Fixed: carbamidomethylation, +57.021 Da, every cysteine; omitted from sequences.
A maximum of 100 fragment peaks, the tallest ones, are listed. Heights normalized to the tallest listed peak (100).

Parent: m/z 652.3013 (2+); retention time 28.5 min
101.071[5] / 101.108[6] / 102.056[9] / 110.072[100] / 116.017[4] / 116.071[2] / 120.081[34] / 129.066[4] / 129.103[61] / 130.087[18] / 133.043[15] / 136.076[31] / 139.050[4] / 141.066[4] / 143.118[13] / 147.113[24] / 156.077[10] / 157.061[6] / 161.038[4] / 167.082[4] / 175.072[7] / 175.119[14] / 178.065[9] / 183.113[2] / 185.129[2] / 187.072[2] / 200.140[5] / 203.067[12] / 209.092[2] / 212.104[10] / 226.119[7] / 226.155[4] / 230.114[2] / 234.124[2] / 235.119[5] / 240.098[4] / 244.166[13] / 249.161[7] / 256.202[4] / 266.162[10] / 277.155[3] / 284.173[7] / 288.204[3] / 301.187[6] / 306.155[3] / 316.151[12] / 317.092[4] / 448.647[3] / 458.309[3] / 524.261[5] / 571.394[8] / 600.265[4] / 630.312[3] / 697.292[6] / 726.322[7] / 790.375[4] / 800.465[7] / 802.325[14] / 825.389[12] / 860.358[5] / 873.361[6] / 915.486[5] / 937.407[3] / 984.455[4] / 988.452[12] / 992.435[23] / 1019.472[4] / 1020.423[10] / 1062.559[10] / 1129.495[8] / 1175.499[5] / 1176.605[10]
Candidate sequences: {"SDLYVSDAFHK and a sodium ion in place of a proton (+21.982 Da), position not fixed by the fragments": "highly likely"}
Observed mass: 1302.588 Da
Fragment matches:
101.108 → Imm-K
110.072 → Imm-H
120.081 → Imm-F
129.103 → y1-H2O
130.087 → y1-NH3
136.076 → Imm-Y
147.113 → y1
175.072 → a2
203.067 → b2
249.161 → int(LY-CO)
266.162 → y2-H2O
277.155 → int(LY)
284.173 → y2
316.151 → b3
726.322 → y6
802.325 → b7
825.389 → y7
873.361 → b8
988.452 → y8
992.435 → a9
1020.423 → b9

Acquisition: The biological source of the sample is Equus caballus. Sample details: material: synovial fluid; extract: native (no depletion). Cleaved with trypsin. The data come from Q Exactive.